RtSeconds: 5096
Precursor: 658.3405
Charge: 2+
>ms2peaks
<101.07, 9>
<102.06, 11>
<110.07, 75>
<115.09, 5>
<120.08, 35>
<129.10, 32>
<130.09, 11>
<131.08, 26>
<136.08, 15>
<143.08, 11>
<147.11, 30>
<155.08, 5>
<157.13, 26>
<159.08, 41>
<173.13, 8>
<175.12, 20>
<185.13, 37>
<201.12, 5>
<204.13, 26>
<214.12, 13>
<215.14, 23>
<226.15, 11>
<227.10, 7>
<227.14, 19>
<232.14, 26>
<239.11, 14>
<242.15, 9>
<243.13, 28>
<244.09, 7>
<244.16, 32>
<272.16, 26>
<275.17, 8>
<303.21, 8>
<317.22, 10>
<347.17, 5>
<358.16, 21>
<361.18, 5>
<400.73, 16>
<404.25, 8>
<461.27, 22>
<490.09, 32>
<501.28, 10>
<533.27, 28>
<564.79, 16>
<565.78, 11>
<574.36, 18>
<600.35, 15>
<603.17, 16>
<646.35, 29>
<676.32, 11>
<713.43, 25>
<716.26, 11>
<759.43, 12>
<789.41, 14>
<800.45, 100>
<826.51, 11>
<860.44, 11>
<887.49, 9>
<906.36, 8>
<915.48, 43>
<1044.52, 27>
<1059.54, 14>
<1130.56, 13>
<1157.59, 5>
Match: SALEDPELGSLGK
Reliability: 0.99
Modifications: none
Chemical formula: C56H94N14O22
Share of listed intensity explained: 41%
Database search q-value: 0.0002
Species: Mus musculus
Specificity: one end was not made by the enzyme
Order taken from the database: S1-A2, P6-E7
Interpreted peaks:
m/z 102.06: imm(E)
m/z 129.10: y1-H2O
m/z 130.09: y1-NH3
m/z 131.08: a2
m/z 147.11: y1
m/z 159.08: b2
m/z 204.13: y2
m/z 244.16: a3
m/z 272.16: b3
m/z 317.22: y3
m/z 358.16: internal LED
m/z 400.73: y8++
m/z 404.25: y4
m/z 461.27: y5
m/z 574.36: y6
m/z 800.45: y8
m/z 915.48: y9
m/z 1044.52: y10

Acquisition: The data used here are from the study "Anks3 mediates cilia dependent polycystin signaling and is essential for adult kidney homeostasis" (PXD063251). Organism: Mus musculus. Anti-Anks3 immunoprecipitation with Protein G magnetic beads; SDS-PAGE, 75 kDa band excised, in-gel reduction, alkylation and trypsin digestion; nanoACQUITY C18 nanoLC, Orbitrap HCD MS/MS, label-free quantitation, triplicate injections. Experimental condition: strain: Pkd1 flox/flox; Pax8rtTA; TetOCre; material: primary kidney cell culture; extract: anti-Anks3 immunoprecipitate, 75 kDa gel band. Protein cleavage by trypsin. Data acquired on Q Exactive Plus.